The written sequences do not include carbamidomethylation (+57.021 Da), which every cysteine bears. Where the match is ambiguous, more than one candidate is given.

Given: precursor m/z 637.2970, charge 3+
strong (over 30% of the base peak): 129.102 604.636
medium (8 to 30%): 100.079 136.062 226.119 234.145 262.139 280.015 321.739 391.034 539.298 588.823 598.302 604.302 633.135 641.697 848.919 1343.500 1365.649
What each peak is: -
Top hit: unidentified
Measured neutral mass: 1908.869 Da

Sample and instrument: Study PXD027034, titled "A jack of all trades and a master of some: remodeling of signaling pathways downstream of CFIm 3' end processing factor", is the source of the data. The specimen is from Homo sapiens. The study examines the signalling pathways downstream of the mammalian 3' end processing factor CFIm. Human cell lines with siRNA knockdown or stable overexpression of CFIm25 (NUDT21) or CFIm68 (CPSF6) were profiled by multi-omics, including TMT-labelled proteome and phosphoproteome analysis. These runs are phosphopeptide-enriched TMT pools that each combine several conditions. The sample: material: cultured cells (cell line). For these measurements the instrument was Q Exactive HF.